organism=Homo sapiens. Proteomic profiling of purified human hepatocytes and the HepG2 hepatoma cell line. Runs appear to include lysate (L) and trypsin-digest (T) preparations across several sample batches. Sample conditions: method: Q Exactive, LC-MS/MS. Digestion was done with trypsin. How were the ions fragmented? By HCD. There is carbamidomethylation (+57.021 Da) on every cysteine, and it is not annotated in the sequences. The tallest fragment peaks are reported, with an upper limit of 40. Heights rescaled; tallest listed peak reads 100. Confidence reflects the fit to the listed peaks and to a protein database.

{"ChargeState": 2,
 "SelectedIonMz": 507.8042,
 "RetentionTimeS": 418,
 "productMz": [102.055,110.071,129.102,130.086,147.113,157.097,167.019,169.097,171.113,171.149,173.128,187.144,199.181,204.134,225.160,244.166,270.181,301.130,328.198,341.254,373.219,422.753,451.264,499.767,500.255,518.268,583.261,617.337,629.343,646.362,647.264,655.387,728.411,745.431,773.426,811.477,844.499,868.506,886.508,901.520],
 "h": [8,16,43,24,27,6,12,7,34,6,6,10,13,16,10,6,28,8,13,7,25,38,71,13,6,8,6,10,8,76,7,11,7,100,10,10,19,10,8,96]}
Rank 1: IGVVGRTGAGK (prob. 99%)
Chemical formula: C43H79N15O13
Calculated monoisotopic mass: 1013.5982 Da
Matched intensity: 75%
Bond coverage: 6 of 10
From protein: ATP-binding cassette sub-family C member 2 (ABCC2, Q92887)
Taxon: Homo sapiens
Neutral mass: 1013.594 Da
Identified fragments: 129.10 y1-H2O, 130.09 y1-NH3, 147.11 y1, 157.10 internal GV, 171.11 b2, 204.13 y2, 270.18 b3, 373.22 y8^2, 422.75 y9^2, 451.26 y10^2, 646.36 y7, 728.41 y8-NH3, 745.43 y8, 811.48 b9, 844.50 y9, 868.51 b10, 901.52 y10